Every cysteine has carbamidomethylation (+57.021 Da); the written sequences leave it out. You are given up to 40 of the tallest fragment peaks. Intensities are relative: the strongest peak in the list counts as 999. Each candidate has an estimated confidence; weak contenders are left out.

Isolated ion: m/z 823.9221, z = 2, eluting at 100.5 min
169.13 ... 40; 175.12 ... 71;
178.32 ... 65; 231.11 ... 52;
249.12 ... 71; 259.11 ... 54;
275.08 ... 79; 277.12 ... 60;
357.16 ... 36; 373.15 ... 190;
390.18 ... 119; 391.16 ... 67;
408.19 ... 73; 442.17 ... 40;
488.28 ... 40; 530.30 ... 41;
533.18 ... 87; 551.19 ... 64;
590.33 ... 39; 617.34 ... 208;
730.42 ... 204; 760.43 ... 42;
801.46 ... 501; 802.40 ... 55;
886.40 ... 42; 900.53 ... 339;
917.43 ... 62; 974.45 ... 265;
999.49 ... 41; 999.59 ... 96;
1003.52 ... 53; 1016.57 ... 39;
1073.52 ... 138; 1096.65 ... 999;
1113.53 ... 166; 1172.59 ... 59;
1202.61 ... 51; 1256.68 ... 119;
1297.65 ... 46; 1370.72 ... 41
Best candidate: EFNCPVVALSQLNR (almost certain, 99%)
PTMs: only the fixed ones; Molecular formula: C71H115N21O22S; Precursor error: +3.0 ppm; Bonds covered: 10 of 13; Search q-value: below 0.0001; Measured neutral mass: 1645.830 Da; Order not fixed by the main ion series: E1-F2, Q11-N13
Explained peaks: y10 at 1096.65, y7 at 801.46, y8 at 900.53, y5 at 617.34, y6 at 730.42, b3-H2O at 373.15, y11 at 1256.68, y9 at 999.59, b4-H2O at 533.18, internal NC at 275.08, y1 at 175.12, a2 at 249.12, b3 at 391.16, b4 at 551.19, b2 at 277.12, b2-H2O at 259.11, y12 at 1370.72, y4 at 530.30, internal CPV at 357.16

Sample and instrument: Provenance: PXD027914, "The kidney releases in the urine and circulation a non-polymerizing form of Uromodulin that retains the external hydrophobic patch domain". Cleavage enzyme: trypsin. Frag. method: HCD.